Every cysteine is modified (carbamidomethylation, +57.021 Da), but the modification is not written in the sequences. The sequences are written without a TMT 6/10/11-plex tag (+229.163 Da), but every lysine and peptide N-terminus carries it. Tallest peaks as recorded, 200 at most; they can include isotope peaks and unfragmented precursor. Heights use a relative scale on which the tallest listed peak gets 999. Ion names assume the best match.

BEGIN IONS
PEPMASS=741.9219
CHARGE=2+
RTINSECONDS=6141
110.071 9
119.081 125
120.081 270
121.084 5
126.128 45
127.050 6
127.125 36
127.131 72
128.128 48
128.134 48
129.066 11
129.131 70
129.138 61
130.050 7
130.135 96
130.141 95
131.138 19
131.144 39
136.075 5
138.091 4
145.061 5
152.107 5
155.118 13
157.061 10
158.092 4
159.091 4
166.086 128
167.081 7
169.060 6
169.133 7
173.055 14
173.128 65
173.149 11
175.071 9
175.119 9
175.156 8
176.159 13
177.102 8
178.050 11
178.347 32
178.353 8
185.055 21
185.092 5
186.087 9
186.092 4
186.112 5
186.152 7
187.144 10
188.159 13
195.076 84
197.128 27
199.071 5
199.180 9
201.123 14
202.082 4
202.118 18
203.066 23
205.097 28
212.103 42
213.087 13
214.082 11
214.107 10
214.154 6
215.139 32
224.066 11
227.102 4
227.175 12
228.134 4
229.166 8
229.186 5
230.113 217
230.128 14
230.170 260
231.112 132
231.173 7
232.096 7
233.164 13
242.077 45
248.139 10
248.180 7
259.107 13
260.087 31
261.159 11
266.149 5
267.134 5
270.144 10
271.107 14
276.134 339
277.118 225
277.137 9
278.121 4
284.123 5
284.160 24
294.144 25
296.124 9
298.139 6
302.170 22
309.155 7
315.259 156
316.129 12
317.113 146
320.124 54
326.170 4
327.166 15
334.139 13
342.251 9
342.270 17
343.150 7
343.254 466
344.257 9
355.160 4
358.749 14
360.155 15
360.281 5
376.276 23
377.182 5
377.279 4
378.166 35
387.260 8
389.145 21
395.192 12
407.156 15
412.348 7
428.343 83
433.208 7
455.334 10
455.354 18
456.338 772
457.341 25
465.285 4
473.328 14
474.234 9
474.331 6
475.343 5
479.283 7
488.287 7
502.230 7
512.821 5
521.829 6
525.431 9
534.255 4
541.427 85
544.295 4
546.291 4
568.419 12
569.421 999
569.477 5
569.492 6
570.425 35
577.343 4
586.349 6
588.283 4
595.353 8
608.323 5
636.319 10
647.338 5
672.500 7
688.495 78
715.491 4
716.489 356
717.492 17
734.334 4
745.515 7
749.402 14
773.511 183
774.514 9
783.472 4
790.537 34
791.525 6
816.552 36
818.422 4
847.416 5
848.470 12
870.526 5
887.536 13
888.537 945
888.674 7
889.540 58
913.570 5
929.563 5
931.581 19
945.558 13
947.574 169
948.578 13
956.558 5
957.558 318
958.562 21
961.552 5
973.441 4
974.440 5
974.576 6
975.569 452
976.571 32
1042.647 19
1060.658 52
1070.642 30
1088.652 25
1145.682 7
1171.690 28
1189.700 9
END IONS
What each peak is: 166.086 = y1 +F, 294.144 = y2 +Q, 395.192 = y3 +T, 343.254 = b1 +L, 456.338 = b2 +L, 569.421 = b3 +L, 716.489 = b4 +F, 773.511 = b5 +G, 888.537 = b6 +D, 975.569 = b7 +S, 1088.652 = b8 +I, 1189.700 = b9 +T, 276.134 = y2-H2O, 277.118 = y2-NH3, 377.182 = y3-H2O, 378.166 = y3-NH3, 870.526 = b6-H2O, 957.558 = b7-H2O, 1070.642 = b8-H2O, 1171.690 = b9-H2O, 315.259 = a1, 428.343 = a2, 541.427 = a3, 688.495 = a4, 745.515 = a5, 947.574 = a7, 1060.658 = a8, 145.061 = GD-CO internal, 173.055 = GD internal, 173.128 = SI-CO internal, 175.071 = DS-CO internal, 177.102 = FG-CO internal, 185.055 = DS-H2O internal, 187.144 = IT-CO internal, 197.128 = IT-H2O internal, 199.180 = LL-CO internal, 201.123 = SI internal, 202.118 = TQ-CO internal, 203.066 = DS internal, 205.097 = FG internal, 212.103 = TQ-H2O internal, 215.139 = IT internal, 227.175 = LL internal, 230.113 = TQ internal, 233.164 = LF-CO internal, 242.077 = GDS-H2O internal, 260.087 = GDS internal, 261.159 = LF internal, 284.160 = SIT-H2O internal, 302.170 = SIT internal, 320.124 = FGD internal, 407.156 = FGDS internal, 433.208 = LFGD internal, 120.081 = imm. F, 230.170 = intact tag, 126.128 = reporter ion, 127.125 = reporter ion, 127.131 = reporter ion, 128.128 = reporter ion, 128.134 = reporter ion, 129.131 = reporter ion, 129.138 = reporter ion, 130.135 = reporter ion, 130.141 = reporter ion, 131.138 = reporter ion, 131.144 = reporter ion, 121.084 = imm. F isotope, 231.173 = intact tag isotope, 277.137 = y2-H2O isotope, 278.121 = y2-NH3 isotope, 344.257 = b1 isotope, 457.341 = b2 isotope, 570.425 = b3 isotope, 717.492 = b4 isotope, 774.514 = b5 isotope, 889.540 = b6 isotope, 948.578 = a7 isotope, 958.562 = b7-H2O isotope, 976.571 = b7 isotope
Potential peptides:
#1 LLLFGDSITQF: 99%
Modified residues: only the fixed ones
Explained intensity: 84%
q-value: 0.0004
Organism: Homo sapiens

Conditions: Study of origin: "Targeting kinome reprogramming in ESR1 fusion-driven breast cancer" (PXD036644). The study's record names Homo sapiens and Mus musculus. Digestion protease: trypsin. Acquired on LTQ Orbitrap with HCD.